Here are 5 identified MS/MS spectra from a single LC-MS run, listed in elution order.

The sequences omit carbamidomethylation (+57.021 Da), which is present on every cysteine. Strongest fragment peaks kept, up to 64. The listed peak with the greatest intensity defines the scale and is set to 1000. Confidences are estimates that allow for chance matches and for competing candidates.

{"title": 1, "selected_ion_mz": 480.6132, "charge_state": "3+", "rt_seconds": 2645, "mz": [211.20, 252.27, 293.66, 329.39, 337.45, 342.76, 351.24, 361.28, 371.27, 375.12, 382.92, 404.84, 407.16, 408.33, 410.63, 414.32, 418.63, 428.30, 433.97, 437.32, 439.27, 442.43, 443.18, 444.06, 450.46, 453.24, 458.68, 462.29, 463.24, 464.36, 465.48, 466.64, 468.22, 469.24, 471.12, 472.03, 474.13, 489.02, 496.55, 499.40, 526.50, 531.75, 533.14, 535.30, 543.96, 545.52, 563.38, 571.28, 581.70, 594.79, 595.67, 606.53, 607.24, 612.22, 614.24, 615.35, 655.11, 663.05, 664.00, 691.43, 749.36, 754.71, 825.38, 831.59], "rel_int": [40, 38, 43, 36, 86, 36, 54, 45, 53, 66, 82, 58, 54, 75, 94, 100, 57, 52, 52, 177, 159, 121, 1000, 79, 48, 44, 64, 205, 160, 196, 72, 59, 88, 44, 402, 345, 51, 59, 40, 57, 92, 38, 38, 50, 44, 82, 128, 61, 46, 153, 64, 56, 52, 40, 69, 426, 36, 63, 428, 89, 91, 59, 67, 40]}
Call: LPCQLHQVIVAR[+6.0201] [99%]
Explained intensity: 52%
Protein match: Calpain-2 catalytic subunit (Capn2, O08529)
Measured neutral mass: 1438.818 Da
Fragment assignments: 211.20 = b2 | 252.27 = y2 | 351.24 = y3 | 371.27 = b3 | 410.63 = y10+++ | 439.27 = b7++ | 443.18 = y11+++ | 464.36 = y4 | 465.48 = y4 13C | 471.12 = y8++ | 535.30 = y9++ | 545.52 = b9++ | 563.38 = y5 | 594.79 = b10++ | 612.22 = b5 | 615.35 = y10++ | 664.00 = y11++ | 691.43 = y6 | 749.36 = b6

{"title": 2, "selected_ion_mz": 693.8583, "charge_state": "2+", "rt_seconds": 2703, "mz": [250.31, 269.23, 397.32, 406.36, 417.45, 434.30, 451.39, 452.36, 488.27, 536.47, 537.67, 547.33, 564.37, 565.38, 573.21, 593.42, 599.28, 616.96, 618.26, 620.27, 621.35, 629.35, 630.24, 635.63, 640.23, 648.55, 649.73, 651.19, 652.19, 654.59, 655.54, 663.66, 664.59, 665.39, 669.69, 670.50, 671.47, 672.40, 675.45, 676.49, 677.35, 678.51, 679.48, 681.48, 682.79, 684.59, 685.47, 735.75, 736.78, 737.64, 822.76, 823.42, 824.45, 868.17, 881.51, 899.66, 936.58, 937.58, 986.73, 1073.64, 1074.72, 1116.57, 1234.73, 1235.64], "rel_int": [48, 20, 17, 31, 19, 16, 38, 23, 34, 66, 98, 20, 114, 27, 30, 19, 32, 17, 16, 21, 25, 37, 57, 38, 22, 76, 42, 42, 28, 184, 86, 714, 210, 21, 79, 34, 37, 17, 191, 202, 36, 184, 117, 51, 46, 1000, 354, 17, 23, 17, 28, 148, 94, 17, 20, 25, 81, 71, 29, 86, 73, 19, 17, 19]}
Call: GANAHLSTFSFTK[+6.0201] [99%]
Explained intensity: 35%
Protein match: Extended synaptotagmin-2 (Esyt2, Q3TZZ7)
Measured neutral mass: 1385.702 Da
Fragment assignments: 451.39 = b5 | 488.27 = y4 | 537.67 = y9++ | 547.33 = b6-NH3 | 564.37 = b6 | 565.38 = b6 13C | 651.19 = b7 | 684.59 = precursor-H2O++ | 823.42 = y7 | 824.45 = y7 13C | 881.51 = b9-H2O | 899.66 = b9 | 936.58 = y8 | 1073.64 = y9 | 1074.72 = y9 13C | 1234.73 = b12

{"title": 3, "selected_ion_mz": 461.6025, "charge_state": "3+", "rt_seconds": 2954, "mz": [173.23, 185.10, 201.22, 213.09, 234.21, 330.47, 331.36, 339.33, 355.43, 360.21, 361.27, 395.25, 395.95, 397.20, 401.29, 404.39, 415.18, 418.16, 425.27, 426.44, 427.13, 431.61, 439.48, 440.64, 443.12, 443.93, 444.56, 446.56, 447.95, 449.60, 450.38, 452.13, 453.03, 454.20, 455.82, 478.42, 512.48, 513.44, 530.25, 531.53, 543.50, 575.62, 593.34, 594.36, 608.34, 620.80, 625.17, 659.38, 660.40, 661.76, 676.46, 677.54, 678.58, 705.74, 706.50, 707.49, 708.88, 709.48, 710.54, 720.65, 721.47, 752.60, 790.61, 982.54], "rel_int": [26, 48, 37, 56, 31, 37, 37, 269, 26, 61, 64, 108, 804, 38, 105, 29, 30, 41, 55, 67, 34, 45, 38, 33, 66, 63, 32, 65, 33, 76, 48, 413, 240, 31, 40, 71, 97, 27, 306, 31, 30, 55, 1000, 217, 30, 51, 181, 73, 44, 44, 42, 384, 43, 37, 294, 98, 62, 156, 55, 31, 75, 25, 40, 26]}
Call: R[+6.0201]APFDLFENK[+6.0201]K[+6.0201] [99%]
Explained intensity: 55%
Protein match: Heat shock protein HSP 90-beta (Hsp90ab1, P11499)
Measured neutral mass: 1381.786 Da
Fragment assignments: 234.21 = b2 | 339.33 = y5++ | 395.95 = y6++ | 401.29 = y3 | 478.42 = b4 | 512.48 = y4-H2O | 530.25 = y4 | 593.34 = b5 | 594.36 = b5 13C | 677.54 = y5 | 678.58 = y5 13C | 706.50 = b6 | 707.49 = b6 13C | 790.61 = y6 | 982.54 = b8

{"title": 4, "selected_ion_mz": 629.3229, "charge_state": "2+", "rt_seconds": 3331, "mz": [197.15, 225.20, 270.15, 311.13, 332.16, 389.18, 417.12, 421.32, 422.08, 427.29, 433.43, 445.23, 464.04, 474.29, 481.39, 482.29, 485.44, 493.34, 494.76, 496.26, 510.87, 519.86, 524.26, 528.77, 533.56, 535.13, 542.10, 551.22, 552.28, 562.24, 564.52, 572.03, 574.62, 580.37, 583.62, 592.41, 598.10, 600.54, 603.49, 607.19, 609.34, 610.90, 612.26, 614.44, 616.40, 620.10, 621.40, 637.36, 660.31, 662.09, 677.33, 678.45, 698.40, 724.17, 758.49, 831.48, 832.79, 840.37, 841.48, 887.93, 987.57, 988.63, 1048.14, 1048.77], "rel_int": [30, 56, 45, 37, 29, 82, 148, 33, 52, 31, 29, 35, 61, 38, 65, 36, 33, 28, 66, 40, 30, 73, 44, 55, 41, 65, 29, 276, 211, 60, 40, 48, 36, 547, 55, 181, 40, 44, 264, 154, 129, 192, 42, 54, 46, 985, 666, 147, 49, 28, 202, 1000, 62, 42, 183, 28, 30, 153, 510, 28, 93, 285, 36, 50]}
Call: GVLFYGPPGCGK[+6.0201] [99%]
Explained intensity: 57%
Protein match: Transitional endoplasmic reticulum ATPase (Vcp, Q01853)
Measured neutral mass: 1256.631 Da
Fragment assignments: 270.15 = b3 | 389.18 = a4 | 421.32 = y8++ | 427.29 = y4 | 494.76 = y9++ | 524.26 = y5 | 551.22 = y10++ | 580.37 = b5 | 620.10 = precursor-H2O++ | 621.40 = y6 | 637.36 = b6 | 678.45 = y7 | 831.48 = b8 | 841.48 = y8 | 988.63 = y9

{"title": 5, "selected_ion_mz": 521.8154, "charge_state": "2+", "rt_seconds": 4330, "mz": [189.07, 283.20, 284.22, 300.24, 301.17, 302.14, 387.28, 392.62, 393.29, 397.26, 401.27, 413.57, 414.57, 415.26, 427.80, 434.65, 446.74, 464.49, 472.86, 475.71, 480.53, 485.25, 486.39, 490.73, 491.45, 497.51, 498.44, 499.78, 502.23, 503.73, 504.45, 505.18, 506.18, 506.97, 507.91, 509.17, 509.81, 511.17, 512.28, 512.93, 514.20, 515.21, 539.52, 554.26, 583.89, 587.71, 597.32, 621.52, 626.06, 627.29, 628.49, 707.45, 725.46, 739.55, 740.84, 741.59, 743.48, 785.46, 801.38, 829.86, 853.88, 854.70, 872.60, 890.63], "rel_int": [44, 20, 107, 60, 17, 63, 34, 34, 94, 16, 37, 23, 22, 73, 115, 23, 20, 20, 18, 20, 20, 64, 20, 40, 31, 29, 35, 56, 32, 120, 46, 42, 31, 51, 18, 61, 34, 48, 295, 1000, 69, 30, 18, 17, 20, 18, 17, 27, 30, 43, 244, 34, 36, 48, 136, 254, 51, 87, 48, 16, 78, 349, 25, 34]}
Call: STLINTLFK[+6.0201] [99%]
Explained intensity: 59%
Protein match: Septin-9 (Septin9, Q80UG5)
Measured neutral mass: 1041.616 Da
Fragment assignments: 189.07 = b2 | 284.22 = b3-H2O | 300.24 = y2 | 302.14 = b3 | 415.26 = b4 | 427.80 = y7++ | 512.28 = b5-NH3 | 512.93 = precursor-H2O++ | 628.49 = y5 | 725.46 = b7-H2O | 741.59 = y6 | 743.48 = b7 | 854.70 = y7 | 872.60 = b8-H2O | 890.63 = b8

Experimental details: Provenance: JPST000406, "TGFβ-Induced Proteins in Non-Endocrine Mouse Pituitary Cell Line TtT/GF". The biological source of the sample is Mus musculus. The study asks which proteins are induced by TGFβ in the mouse pituitary cell line TtT/GF, which has folliculostellate and pericyte-like properties. SILAC was used: vehicle-treated cells in light medium were mixed with heavy-labelled cells treated with TGFβ or with the TGFβ receptor I inhibitor SB431542, in three experiments, with fractionated samples measured twice. TtT/GF cells SILAC-labelled (light Arg/Lys vs 13C6 Arg/Lys); vehicle (light) mixed with TGFβ or SB431542 (heavy) samples; proteins fractionated into about 24 fractions; LC-MS/MS on LTQ Orbitrap. Conditions of this sample: strain: TtT/GF; material: cultured cells; silac mix: vehicle (light) and SB431542 TGFβ receptor I inhibitor (heavy); fraction: fraction 14. Digestion was done with trypsin. Source instrument: LTQ Orbitrap. Low-resolution MS/MS; allow 0.5 m/z on fragment masses.